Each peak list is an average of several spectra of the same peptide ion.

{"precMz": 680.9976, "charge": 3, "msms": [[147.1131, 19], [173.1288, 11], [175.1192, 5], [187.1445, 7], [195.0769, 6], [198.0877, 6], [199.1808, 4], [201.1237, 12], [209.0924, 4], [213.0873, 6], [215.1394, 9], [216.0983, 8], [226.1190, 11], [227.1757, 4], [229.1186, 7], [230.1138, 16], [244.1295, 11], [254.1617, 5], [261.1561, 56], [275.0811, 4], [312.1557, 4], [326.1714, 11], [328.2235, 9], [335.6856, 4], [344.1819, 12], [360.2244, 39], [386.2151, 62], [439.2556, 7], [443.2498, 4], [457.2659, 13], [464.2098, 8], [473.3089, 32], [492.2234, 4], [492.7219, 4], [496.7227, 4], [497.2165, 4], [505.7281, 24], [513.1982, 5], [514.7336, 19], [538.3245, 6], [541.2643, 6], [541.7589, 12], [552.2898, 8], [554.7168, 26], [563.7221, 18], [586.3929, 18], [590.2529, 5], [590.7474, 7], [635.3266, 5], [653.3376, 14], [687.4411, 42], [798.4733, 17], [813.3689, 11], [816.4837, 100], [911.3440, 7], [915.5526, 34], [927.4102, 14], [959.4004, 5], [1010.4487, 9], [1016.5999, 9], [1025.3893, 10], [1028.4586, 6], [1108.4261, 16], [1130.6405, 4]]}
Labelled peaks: 147.11 y1 +K; 261.16 y2 +N; 360.22 y3 +V; 473.31 y4 +L; 586.39 y5 +L; 687.44 y6 +T; 816.48 y7 +E; 915.55 y8 +V; 1016.60 y9 +T; 1130.64 y10 +N; 230.11 b2 +TQ; 386.22 b3 +R; 911.34 b7; 1025.39 b8 +N; 513.20 b8(2+); 563.72 b9(2+) +T; 244.13 y2-17; 798.47 y7-18; 213.09 b2-17; 552.29 b5-98; 653.34 b6-98; 813.37 b7-98; 927.41 b8-98; 464.21 b8-98(2+); 1028.46 b9-98; 1108.43 b9-18; 514.73 b9-98(2+); 554.72 b9-18(2+); 173.13 int TV-28; 187.14 int TL-28; 198.09 int NT-18; 199.18 int LL-28; 201.12 int TV; 215.14 int TL; 216.10 int NT; 227.18 int LL; 229.12 int VE; 254.16 int RP; 275.08 int C[+57.0215]N; 326.17 int ETL-18; 328.22 int TLL; 344.18 int ETL; 443.25 int VETL; 457.27 int ETLL
Proposed peptides: {"TQRPS[+79.9663]TC[+57.0215]NTVETLLVNK": "80%", "TQRPST[+79.9663]C[+57.0215]NTVETLLVNK": "15%"}
The peaks do not settle the modification site.
Protein: Gamma-glutamyl phosphate reductase (proA, P07004); Protein positions: 247-263; Taxon: Escherichia coli

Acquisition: Origin (species): Escherichia coli. Peptide fragmentation: HCD.